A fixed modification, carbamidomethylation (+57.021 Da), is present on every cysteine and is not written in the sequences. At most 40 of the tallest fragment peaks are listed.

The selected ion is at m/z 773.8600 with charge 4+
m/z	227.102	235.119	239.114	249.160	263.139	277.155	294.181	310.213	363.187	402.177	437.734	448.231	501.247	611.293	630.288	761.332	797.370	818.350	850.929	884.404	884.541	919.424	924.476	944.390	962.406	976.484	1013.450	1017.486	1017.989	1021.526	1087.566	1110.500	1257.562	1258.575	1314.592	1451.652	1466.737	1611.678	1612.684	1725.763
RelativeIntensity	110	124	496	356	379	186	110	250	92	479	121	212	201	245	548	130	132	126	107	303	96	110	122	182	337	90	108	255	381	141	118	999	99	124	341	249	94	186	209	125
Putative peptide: THYVEMGSGPPVLLCHGFPESWYSWR
P(correct): 99%
PTMs: only the fixed ones | Molecular formula: C143H198N36O38S2 | Precursor error: -0.0 ppm | Share of listed intensity explained: 80% | Cleavages seen: 19 of 25 | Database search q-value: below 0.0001 | Protein: AB hydrolase-1 domain-containing protein (ephx2, A0A8C4DTQ7) | Precursor neutral mass: 3091.411 Da | Residues whose order the peaks leave open: T1-H2, S8-G9, P11-V12, S24-R26
Fragment assignments: 1110.50 y8, 630.29 b5, 239.11 b2, 402.18 b3, 1017.99 y16 2+ isotope, 263.14 internal-YV, 1314.59 y10, 962.41 b9, 884.40 y6, 1017.49 y16 2+, 310.21 internal-PVL, 1451.65 y11, 611.29 y4, 448.23 y3, 1612.68 y12 isotope, 501.25 b4, 1611.68 y12, 944.39 b9-H2O, 797.37 y5, 761.33 b6, 818.35 b7, 1258.58 y9 isotope, 227.10 internal-PE, 919.42 y14 2+, 294.18 internal-PPV, 1013.45 y7, 1257.56 y9

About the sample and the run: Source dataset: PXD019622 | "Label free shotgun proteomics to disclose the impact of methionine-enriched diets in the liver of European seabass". The sample was prepared from Dicentrarchus labrax. Sample conditions: material: liver; time: 85 days of feeding. The proteins underwent trypsin digestion. Mass spectrometer used: Q Exactive.